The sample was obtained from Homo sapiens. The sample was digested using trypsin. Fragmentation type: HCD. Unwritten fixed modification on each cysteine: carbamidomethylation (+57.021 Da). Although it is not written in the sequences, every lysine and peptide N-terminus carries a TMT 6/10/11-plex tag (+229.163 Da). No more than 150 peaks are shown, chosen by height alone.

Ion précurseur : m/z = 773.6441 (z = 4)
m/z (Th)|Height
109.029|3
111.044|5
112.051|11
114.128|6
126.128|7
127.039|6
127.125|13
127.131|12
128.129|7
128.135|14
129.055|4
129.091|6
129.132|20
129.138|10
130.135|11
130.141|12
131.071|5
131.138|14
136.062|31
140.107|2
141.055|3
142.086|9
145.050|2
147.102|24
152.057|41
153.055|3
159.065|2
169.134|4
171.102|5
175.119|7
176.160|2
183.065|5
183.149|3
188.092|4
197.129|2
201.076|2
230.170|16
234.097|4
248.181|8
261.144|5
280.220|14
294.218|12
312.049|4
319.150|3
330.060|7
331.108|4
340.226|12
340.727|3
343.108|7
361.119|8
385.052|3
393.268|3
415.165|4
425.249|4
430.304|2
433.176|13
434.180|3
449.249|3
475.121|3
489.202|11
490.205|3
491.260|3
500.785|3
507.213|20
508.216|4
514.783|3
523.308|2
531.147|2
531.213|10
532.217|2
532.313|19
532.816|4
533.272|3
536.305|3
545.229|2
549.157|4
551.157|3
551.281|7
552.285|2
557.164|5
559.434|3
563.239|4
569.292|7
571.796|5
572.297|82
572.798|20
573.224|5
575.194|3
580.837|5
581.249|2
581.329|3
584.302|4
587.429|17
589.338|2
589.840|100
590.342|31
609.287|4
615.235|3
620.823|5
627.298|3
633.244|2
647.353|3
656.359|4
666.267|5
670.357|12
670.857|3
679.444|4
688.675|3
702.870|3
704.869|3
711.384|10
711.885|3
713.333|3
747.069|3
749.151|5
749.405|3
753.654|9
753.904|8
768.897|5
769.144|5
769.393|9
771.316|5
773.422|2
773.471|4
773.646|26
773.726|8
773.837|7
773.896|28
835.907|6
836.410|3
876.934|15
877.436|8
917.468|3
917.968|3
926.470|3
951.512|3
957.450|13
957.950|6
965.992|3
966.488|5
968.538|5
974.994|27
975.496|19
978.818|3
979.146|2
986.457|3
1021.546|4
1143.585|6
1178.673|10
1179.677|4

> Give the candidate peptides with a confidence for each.
KPTY[+79.9663]DPVSEDQDPLSSDFKR, probability 99%

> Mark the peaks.
- 126.128: reporter
- 127.125: reporter
- 127.131: reporter
- 128.129: reporter
- 128.135: reporter
- 129.132: reporter
- 129.138: reporter
- 130.135: reporter
- 130.141: reporter
- 131.138: reporter
- 169.134: internal PV-CO
- 175.119: y1
- 197.129: internal PV
- 230.170: cleaved tag
- 294.218: b1++
- 340.226: y3++
- 340.727: y3++ iso1
- 393.268: b3++
- 514.783: b4++
- 532.313: y7-H2O++
- 532.816: y7-H2O++ iso1
- 557.164: internal PTY[+79.9663]D
- 559.434: a1
- 572.297: b5++
- 572.798: b5++ iso1
- 580.837: y8-H2O++
- 581.329: y8-NH3++
- 587.429: b1
- 589.840: y8++
- 590.342: y8++ iso1
- 620.823: b6++
- 647.353: y9++
- 670.357: b7++
- 670.857: b7++ iso1
- 679.444: y3
- 688.675: y16+++
- 702.870: y10-NH3++
- 704.869: b8-H2O++
- 711.384: y10++
- 711.885: y10++ iso1
- 749.151: prec-H3PO4++++
- 749.405: prec-H3PO4++++ iso1
- 768.897: y11++
- 769.144: prec-H2O++++
- 769.393: prec-NH3++++
- 773.646: prec++++
- 773.896: prec++++ iso1
- 835.907: b10++
- 836.410: b10++ iso1
- 876.934: y13++
- 877.436: y13++ iso1
- 917.468: y14-H2O++
- 917.968: y14-H2O++ iso1
- 926.470: y14++
- 951.512: y6-NH3
- 957.450: b12++
- 957.950: b12++ iso1
- 965.992: y15-H2O++
- 966.488: y15-NH3++
- 968.538: y6
- 974.994: y15++
- 975.496: y15++ iso1
- 1143.585: b5
- 1178.673: y8
- 1179.677: y8 iso1